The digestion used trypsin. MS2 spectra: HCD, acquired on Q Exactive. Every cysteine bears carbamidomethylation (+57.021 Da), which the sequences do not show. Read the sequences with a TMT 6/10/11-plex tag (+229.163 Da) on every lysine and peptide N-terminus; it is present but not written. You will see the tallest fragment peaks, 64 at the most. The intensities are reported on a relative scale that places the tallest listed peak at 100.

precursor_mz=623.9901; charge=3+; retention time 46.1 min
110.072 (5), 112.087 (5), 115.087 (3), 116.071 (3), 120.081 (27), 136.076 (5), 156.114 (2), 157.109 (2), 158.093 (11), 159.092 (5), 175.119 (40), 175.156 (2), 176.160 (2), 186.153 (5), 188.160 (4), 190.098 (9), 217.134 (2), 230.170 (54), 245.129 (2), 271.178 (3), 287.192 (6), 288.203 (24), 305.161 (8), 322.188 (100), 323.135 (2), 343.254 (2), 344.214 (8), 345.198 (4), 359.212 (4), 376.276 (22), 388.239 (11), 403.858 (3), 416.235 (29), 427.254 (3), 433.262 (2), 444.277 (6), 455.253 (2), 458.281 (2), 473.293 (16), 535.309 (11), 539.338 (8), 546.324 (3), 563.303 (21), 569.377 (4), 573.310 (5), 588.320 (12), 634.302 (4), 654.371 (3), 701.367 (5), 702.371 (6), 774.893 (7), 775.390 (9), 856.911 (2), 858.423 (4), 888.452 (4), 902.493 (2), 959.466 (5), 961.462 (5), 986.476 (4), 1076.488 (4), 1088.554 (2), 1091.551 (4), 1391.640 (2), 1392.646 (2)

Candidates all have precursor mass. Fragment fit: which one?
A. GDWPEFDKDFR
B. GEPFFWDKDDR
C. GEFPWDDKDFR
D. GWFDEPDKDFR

Candidate C. The counts of b and y ions that match are 7 for A, 3 for B, 9 for C and 7 for D.

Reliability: near certain, 99%
Marked peaks: 175.119 (y1), 322.188 (y2), 455.253 (y5(2+)), 287.192 (b1), 416.235 (b2), 563.303 (b3), 961.462 (b6), 1076.488 (b7), 774.893 (b9(2+)), 157.109 (y1-H2O), 158.093 (y1-NH3), 305.161 (y2-NH3), 388.239 (a2), 535.309 (a3), 217.134 (int FP-CO), 245.129 (int FP), 473.293 (int DK), 588.320 (int DDK), 986.476 (int PWDDKD), 112.087 (Imm-R-NH3), 120.081 (Imm-F), 159.092 (Imm-W), 230.170 (intact tag), 775.390 (b9(2+) 13C)